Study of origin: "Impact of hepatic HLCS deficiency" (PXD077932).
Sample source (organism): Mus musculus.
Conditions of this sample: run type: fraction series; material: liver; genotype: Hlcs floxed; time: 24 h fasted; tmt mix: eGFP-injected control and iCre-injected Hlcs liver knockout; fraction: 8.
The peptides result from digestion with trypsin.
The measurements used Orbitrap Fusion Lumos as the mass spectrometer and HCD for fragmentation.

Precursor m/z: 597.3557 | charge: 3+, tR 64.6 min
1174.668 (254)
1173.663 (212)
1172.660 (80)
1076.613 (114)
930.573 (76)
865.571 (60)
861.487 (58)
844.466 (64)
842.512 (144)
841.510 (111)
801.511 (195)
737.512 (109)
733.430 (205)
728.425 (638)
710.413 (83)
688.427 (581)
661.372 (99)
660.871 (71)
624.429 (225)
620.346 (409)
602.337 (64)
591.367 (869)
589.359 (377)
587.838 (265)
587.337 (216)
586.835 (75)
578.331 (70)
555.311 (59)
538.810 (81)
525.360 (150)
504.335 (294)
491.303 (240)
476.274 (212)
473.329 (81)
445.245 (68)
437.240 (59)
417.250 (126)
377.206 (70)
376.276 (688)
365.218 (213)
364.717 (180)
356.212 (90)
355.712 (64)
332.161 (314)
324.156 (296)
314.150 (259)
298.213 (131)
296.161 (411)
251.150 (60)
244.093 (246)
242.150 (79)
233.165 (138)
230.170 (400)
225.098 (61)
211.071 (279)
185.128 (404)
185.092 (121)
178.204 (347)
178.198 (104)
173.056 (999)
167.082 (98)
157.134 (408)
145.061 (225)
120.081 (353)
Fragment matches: 230.170 [cleaved tag], 376.276 [y1], 377.206 [b1], 476.274 [b2], 491.303 [y2], 525.360 [b3-CH4SO], 589.359 [b3], 602.337 [y3-H2O], 620.346 [y3], 624.429 [b4-CH4SO], 688.427 [b4], 733.430 [y4], 737.512 [b5-CH4SO], 801.511 [b5], 844.466 [y5-NH3], 861.487 [y5], 865.571 [b6-CH4SO]
Best hit: (+229.16)-M(+15.99)VLVLQQLEDK(+229.16) [almost certain]
Elemental formula: C74[13C]8H142N16[15N]2O23S; Monoisotopic mass: 1789.0425 Da; Precursor error: +1.5 ppm; Bond coverage: 10 of 10; Protein match: Glutathione S-transferase theta-2 (Gstt2, Q61133); Position in protein: 139-149